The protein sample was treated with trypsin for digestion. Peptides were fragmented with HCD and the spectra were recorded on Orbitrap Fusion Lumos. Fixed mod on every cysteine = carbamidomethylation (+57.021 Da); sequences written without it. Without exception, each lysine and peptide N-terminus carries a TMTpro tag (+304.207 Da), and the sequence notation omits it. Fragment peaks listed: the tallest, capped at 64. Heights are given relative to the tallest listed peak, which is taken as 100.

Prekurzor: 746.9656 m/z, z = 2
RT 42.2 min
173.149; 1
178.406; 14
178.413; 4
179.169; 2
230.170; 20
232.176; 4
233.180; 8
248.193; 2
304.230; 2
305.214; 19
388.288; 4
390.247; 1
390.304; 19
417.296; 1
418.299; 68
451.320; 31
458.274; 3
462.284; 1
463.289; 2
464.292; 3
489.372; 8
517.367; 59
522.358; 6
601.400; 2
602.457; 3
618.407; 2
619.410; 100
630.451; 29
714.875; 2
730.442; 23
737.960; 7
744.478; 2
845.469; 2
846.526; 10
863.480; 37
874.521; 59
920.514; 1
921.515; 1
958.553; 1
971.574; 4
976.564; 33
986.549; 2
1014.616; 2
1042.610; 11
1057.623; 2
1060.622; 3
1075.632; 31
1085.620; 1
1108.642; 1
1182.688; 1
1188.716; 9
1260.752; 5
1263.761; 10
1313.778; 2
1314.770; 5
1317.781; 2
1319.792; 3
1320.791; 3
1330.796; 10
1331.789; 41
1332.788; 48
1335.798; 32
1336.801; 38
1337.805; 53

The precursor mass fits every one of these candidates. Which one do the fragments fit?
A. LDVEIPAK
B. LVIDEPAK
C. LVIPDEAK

It's B: LVIDEPAK. Counting the matched b and y ions gives 8 for A, 12 for B and 10 for C.

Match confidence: 99%
Ion assignments:
cleaved tag 305.214
a1 390.304
b1 418.299
y1 451.320
a2 489.372
b2 517.367
y2 522.358
y3-H2O 601.400
a3 602.457
y3 619.410
b3 630.451
y4-H2O 730.442
parent-H2O^2+ 737.960
y5-H2O 845.469
a5 846.526
y5 863.480
b5 874.521
y6-H2O 958.553
b6 971.574
y6 976.564
a7 1014.616
b7 1042.610
y7-H2O 1057.623
y7 1075.632